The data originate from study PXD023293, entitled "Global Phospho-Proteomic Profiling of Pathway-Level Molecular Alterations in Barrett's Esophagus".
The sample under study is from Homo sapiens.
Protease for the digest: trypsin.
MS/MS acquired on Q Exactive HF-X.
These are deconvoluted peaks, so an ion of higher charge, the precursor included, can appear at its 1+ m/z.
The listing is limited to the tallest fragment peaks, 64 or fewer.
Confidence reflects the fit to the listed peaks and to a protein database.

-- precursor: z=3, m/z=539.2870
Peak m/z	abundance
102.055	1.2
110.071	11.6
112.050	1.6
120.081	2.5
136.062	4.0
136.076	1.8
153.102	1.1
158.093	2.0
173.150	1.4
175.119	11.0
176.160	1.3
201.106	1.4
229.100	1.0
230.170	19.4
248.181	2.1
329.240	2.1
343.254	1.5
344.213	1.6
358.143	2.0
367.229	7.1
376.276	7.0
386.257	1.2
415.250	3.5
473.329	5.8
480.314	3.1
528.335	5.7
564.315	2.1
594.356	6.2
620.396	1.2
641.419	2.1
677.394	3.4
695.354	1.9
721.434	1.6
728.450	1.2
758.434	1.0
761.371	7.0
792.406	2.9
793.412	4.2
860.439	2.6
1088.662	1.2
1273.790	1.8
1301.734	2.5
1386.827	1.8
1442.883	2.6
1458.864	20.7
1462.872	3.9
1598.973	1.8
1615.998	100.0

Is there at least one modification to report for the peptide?
Yes; a TMT 6/10/11-plex tag on the N-terminus.

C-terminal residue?
R, arginine.

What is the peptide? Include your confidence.
* (tmt)-HLNTEPMEIFR, secure

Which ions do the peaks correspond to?
230.170 is intact tag, 110.071 is H immonium, 175.119 is y1, 367.229 is b1, 594.356 is b3, 677.394 is b4-H2O, 480.314 is b2, 792.406 is y6, 120.081 is F immonium, 564.315 is y4, 158.093 is y1-NH3, 695.354 is y5, 102.055 is E immonium

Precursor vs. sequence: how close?
With a calculated m/z of 539.2870, the error comes to 0.0 ppm.

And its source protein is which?
Signal transducer and activator of transcription 2 (STAT2, P52630), residues 797 to 807.

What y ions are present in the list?
y1, y4, y5 and y6.